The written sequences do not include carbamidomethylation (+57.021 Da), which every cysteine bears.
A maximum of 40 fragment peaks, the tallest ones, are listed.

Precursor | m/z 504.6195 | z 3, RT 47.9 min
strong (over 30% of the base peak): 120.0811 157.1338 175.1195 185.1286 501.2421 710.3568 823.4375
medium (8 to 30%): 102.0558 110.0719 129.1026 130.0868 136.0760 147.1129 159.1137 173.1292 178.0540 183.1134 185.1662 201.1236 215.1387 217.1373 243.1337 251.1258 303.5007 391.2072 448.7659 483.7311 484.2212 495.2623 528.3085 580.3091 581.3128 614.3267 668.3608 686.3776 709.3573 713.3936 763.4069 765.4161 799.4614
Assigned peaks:
- y1, 175.12
- y4, 501.24
- y4^2+, 251.13
- y5, 614.33
- y6, 713.39
- b6, 686.38
- b7, 799.46
- y4-NH3, 484.22
- b6-H2O, 668.36
- a1, 102.06
Putative IDs:
1) EKVDTLIVIPNDR - 0.90
Modifications: none
Elemental formula: C66H114N18O22
Calculated mass: 1510.8355 Da
Error: +0.8 ppm
Intensity explained: 31%
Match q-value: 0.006
Residues whose order the peaks leave open: E1-L6, P10-D12

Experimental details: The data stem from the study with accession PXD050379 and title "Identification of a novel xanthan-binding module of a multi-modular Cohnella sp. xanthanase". Material from Cohnella sp. was analysed. Recorded for this sample: strain: 56 VKM B-36720; genome: JAZDQE000000000; material: culture supernatant (secretome); extract: in-gel tryptic digest. For digestion, trypsin was used. Fragmentation: HCD; instrument: Q Exactive HF.